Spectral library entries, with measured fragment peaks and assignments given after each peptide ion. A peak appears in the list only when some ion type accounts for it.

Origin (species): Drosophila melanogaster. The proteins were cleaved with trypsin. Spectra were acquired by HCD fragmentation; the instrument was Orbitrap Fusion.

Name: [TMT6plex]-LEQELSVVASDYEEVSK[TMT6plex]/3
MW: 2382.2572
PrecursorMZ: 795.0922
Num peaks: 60
136.076 46 imm Y
141.066 2 internal AS-H2O
143.118 5 internal VA-CO
159.076 4 internal AS
159.113 2 internal SV-CO
171.113 9 internal VA
183.113 11 internal LS-H2O
187.108 6 internal SV
199.144 4 internal VV
201.124 4 internal LS
230.169 28 whole tag
231.098 2 internal EE-CO
241.082 7 internal EE-H2O
251.102 12 internal DY-CO
256.092 5 internal ASD-H2O
259.093 10 internal EE
265.118 6 internal YE-CO
274.103 8 internal ASD
279.097 3 internal DY
293.113 12 internal YE
343.255 5 b(1)
366.129 4 internal SDY
373.172 4 internal VASD
376.276 46 y(1)
408.140 3 internal DYE
422.156 5 internal YEE
437.168 2 internal ASDY
445.300 2 y(2)-H2O
463.308 100 y(2)
472.297 13 b(2)
495.171 2 internal SDYE
562.377 44 y(3)
600.357 24 b(3)
673.409 7 y(4)-H2O
691.420 35 y(4)
701.402 9 a(4)
712.373 3 b(4)-NH3
729.399 66 b(4)
802.451 4 y(5)-H2O
814.489 6 a(5)
820.463 23 y(5)
842.482 29 b(5)
901.520 4 a(6)
911.505 70 b(6)-H2O
929.515 63 b(6)
983.521 14 y(6)
1000.587 5 a(7)
1010.573 26 b(7)-H2O
1028.583 43 b(7)
1098.549 9 y(7)
1127.652 16 b(8)
1167.573 2 y(8)-H2O
1168.574 2 y(8)-H2O iso1
1185.585 8 y(8)
1186.591 10 y(8) iso1
1198.687 6 b(9)
1199.695 7 b(9) iso1
1256.623 7 y(9)
1400.749 5 b(11)
1401.756 8 b(11) iso1
Estimated confidence: very strong, 99%